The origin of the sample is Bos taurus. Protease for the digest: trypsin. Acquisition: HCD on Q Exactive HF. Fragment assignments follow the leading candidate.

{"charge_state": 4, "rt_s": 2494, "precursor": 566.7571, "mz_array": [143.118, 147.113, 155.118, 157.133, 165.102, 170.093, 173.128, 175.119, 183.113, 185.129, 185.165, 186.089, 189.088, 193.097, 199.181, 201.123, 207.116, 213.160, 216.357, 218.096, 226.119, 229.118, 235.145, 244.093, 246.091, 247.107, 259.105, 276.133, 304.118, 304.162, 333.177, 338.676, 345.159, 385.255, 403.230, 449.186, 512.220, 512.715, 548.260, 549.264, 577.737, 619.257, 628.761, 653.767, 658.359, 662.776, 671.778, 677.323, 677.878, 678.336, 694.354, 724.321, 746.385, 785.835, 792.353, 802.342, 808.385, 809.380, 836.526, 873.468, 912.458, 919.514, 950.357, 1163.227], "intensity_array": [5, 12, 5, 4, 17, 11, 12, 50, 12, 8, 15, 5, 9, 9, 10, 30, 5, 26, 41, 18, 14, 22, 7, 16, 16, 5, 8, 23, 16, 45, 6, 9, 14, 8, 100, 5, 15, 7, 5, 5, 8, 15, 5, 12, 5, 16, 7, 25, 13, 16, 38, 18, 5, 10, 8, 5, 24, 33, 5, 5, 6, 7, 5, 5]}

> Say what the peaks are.
173.128 [int(SL-CO)], 175.119 [y1], 183.113 [int(SL-H2O)], 189.088 [int(TS)], 201.123 [int(SL)], 229.118 [int(LD)], 244.093 [int(DQ)], 259.105 [b2-NH3], 276.133 [b2], 304.162 [y2], 338.676 [y5-H2O 2+], 345.159 [b3-H2O], 403.230 [y3], 449.186 [int(SSHH)], 512.220 [b9 2+], 549.264 [y4-NH3], 577.737 [b10 2+], 619.257 [b11-H2O 2+], 662.776 [b12-H2O 2+], 671.778 [b12 2+], 677.323 [y5-NH3], 694.354 [y5], 724.321 [b6], 785.835 [b14 2+], 792.353 [y6-NH3], 809.380 [y6]

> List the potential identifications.
FQSSHHPSDMTSLDQYVER [secure, 99%]

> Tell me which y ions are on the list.
y1, y2, y3, y5 and y6.

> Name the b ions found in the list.
b2, b6, b9, b10, b12 and b14.

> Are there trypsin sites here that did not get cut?
It has none.

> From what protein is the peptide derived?
Endoplasmin (HSP90B1, Q95M18), residues 512 to 530.